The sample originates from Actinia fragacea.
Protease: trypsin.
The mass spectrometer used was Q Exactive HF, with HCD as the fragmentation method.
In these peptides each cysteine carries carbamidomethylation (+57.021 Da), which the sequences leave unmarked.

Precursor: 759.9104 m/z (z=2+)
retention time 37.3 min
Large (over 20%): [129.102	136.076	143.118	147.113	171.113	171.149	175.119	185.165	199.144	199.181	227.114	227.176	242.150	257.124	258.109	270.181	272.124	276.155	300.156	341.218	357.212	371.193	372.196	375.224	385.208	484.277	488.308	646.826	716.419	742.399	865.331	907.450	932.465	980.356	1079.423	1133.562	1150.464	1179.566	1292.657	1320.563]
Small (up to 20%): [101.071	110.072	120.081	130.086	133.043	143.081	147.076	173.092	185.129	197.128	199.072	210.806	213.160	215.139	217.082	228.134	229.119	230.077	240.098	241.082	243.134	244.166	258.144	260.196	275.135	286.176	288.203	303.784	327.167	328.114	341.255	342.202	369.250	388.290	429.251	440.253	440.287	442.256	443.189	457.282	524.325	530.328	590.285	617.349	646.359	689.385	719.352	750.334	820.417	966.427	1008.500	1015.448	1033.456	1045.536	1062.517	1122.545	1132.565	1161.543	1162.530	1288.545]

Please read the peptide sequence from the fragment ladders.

The uncharged mass of the precursor at m/z 759.9104 (2+) is 1517.806 Da.

y ions, from the C-terminus, starting at water plus a proton (19.018):
y1 147.113: +128.095 = K
y2 260.196: +113.083 = L/I
y3 388.290: +128.094 = K
y 689.385: +301.095 = a gap, perhaps D + W
y 820.417: +131.032 = M
y 907.450: +87.033 = S
y 1008.500: +101.050 = T
y 1122.545: +114.045 = N
y 1179.566: +57.021 = G
y 1292.657: +113.091 = L/I
Subtract the last y ion from the whole peptide (MH+): 226.16 = tentatively L/I + L/I

Together the steps give [gap 226.16]LGNTSM[gap 301.095]KLK, with each open stretch written as its mass. L is written for L/I.

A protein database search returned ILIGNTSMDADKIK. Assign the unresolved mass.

IL accounts for the 226.16 gap (calc. 226.168).
DAD accounts for the 301.095 gap (calc. 301.091).
Peptide mass: 1517.812 Da (calculated).

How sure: probable
Assigned peaks:
y1 147.113
y2 260.196
y3 388.290
y6 689.385
y7 820.417
y8 907.450
y9 1008.500
y10 1122.545
y11 1179.566
y11^2+ 590.285
y12 1292.657
y12^2+ 646.826
b2 227.176
y1-H2O 129.102
y1-NH3 130.086
y11-H2O 1161.543
y11-NH3 1162.530
a2 199.181